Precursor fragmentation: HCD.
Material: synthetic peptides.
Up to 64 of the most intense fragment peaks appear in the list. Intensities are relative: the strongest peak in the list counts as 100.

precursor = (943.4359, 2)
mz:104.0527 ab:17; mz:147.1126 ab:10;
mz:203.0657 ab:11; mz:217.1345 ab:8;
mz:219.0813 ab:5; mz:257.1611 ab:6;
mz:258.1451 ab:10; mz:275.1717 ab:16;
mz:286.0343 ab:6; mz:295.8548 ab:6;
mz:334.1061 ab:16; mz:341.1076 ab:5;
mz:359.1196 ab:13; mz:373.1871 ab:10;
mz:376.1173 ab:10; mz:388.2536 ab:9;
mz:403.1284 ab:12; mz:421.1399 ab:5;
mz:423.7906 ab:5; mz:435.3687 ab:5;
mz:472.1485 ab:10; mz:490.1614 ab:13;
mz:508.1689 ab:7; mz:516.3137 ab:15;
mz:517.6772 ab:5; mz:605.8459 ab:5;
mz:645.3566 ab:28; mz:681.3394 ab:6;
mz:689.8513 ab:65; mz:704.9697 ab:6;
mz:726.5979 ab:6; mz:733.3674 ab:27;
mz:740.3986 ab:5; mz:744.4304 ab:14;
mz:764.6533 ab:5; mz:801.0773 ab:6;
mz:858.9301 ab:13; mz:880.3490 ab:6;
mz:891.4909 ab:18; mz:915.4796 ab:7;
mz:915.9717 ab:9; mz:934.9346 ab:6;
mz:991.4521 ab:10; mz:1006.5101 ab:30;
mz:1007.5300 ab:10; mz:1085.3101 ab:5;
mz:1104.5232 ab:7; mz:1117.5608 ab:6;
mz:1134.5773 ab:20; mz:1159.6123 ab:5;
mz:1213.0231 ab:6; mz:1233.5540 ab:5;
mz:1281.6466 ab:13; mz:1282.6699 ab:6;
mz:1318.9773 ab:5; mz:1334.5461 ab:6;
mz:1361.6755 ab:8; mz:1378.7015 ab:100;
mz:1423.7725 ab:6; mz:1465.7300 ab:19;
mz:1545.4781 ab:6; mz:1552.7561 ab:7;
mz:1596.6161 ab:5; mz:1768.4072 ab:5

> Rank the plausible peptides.
SDMSSPFQDFVEQIQK
Match probability: 99%
Could also be: n/a

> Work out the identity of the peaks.
147.1126 (y(1)); 275.1717 (y(2)); 388.2536 (y(3)); 516.3137 (y(4)); 645.3566 (y(5)); 744.4304 (y(6)); 891.4909 (y(7)); 1006.5101 (y(8)); 1134.5773 (y(9)); 1281.6466 (y(10)); 1378.7015 (y(11)); 689.8513 (y(11)(2+)); 1465.7300 (y(12)); 733.3674 (y(12)(2+)); 1552.7561 (y(13)); 203.0657 (b(2)); 334.1061 (b(3)); 421.1399 (b(4)); 508.1689 (b(5)); 880.3490 (b(8)); 257.1611 (y(2)-H2O); 258.1451 (y(2)-NH3); 1117.5608 (y(9)-NH3); 1361.6755 (y(11)-NH3); 681.3394 (y(11)-NH3(2+)); 403.1284 (b(4)-H2O); 490.1614 (b(5)-H2O); 219.0813 (internal-MS); 373.1871 (internal-PFQ); 104.0527 (imm(M))

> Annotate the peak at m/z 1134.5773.
The peak at m/z 1134.5773 comes from y(9), that is, the last 9 residues (QDFVEQIQK), charge 1+.

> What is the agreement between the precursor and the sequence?
Calculated m/z 943.4355 implies an error of +0.5 ppm.

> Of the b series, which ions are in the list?
b2, b3, b4, b5 and b8.